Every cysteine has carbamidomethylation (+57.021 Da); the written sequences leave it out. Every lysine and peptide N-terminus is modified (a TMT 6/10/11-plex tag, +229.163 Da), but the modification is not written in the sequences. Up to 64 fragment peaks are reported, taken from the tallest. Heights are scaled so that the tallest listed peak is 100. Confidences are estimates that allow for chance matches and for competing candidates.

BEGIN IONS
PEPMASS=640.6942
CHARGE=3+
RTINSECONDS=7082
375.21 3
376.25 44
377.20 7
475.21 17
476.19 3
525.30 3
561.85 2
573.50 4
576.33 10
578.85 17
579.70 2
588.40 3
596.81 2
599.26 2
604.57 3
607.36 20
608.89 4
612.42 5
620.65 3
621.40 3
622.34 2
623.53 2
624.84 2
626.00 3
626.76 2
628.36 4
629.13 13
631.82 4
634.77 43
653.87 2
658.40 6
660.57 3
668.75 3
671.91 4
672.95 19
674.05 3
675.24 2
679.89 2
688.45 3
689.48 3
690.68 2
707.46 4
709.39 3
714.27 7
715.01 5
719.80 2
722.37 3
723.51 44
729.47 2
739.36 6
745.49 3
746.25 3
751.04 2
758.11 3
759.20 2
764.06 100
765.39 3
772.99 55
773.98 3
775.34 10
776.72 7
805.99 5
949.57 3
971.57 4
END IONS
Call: DVSPFPVNAGMTVK
Reliability: 99%
Other possibilities: none
Theoretical neutral mass: 1919.0592 Da; Explained intensity: 71%; Cleavages seen: 8 of 13; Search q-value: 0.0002; Protein match: Dedicator of cytokinesis protein 9 (DOCK9, Q9BZ29); Species: Homo sapiens; Measured neutral mass: 1919.061 Da; Order not fixed by the main ion series: D1-P4, P6-V7, N8-A9
Marked peaks:
mz,ion
376.25,y1
377.20,y1 isotope
475.21,y2 or y7++
576.33,y3
578.85,b9++
607.36,b10++
628.36,b4
634.77,precursor-H2O+++
672.95,b11++
707.46,y4
723.51,b12++
764.06,b13-H2O++ or y5
772.99,b13++
775.34,b5
949.57,y7
971.57,b7

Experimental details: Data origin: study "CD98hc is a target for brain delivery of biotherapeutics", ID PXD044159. The sample was taken from Homo sapiens. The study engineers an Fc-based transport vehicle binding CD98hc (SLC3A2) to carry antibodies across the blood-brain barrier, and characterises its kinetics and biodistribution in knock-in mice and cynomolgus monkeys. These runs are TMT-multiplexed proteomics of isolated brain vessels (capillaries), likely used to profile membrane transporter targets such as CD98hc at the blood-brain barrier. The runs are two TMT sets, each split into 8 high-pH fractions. Proteolytic enzyme: trypsin. Recorded with CID fragmentation (instrument: Orbitrap Fusion). Expect fragment mass errors of up to 0.5 m/z.